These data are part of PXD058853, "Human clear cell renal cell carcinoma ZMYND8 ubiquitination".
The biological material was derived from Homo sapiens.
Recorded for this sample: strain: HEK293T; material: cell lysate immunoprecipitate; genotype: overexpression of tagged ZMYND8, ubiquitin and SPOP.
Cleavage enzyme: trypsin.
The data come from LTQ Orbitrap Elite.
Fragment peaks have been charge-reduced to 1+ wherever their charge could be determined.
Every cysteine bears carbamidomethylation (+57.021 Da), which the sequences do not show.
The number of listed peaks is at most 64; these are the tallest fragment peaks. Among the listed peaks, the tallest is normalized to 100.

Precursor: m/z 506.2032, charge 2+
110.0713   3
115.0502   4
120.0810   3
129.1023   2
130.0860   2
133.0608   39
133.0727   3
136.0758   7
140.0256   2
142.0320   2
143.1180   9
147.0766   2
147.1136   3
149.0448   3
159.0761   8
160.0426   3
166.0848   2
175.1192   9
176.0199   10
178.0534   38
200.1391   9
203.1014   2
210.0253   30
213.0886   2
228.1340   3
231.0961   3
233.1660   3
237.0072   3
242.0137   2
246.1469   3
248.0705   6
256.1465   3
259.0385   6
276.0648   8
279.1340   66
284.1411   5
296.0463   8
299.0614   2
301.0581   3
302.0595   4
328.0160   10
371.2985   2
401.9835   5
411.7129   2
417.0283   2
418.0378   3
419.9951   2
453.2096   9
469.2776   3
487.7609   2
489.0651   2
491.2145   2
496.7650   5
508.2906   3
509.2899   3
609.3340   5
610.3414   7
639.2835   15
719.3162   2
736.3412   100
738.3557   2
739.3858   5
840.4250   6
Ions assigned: 136.0758 [immonium Y]; 175.1192 [y1]; 248.0705 [a2]; 276.0648 [b2]; 453.2096 [y3]; 639.2835 [y4]; 719.3162 [y5-NH3]; 736.3412 [y5]
Peptide call: DCPWYDR
Certainty: 80%